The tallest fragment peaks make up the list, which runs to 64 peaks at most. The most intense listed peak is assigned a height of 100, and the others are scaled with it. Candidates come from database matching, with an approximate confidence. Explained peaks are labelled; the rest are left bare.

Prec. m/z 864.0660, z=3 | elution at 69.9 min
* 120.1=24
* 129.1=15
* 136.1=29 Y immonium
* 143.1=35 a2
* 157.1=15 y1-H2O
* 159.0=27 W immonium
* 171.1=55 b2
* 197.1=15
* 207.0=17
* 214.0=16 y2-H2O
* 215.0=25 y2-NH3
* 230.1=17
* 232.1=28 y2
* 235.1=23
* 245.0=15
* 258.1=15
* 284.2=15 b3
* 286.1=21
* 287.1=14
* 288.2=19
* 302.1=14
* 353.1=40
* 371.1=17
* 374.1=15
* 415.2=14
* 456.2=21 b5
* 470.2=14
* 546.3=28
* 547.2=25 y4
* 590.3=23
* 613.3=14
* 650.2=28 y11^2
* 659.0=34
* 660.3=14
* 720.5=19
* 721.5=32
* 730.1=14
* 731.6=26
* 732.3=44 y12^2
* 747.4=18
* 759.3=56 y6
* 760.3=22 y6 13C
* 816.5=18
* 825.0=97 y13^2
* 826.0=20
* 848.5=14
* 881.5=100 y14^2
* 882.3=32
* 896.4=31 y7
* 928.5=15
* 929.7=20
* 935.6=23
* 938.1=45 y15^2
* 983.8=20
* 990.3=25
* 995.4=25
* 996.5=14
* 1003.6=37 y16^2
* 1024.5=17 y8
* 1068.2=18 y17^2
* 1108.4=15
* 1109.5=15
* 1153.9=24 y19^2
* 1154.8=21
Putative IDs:
1) VAIGDEMILWYSGMQHPDWEGR, 99%
PTMs: none | Molecular formula: C116H168N30O34S2 | Monoisotopic mass: 2589.1781 Da | Error: -0.7 ppm | Share of listed intensity explained: 50% | Backbone bonds with an ion: 14 of 21 | Species: Saccharomyces cerevisiae | Observed mass: 2589.176 Da | Residues the ladder does not order: V1-A2, G4-D5, S12-M14, P17-D18, W19-E20, G21-R22

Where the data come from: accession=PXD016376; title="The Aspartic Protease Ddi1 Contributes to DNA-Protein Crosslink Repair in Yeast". Sampled organism(s): Saccharomyces cerevisiae. Sample conditions: material: chromatin fraction. Proteolytic enzyme: trypsin. MS2 spectra: HCD, acquired on Orbitrap Fusion. Fragment masses are of low resolution, good to about 0.5 m/z.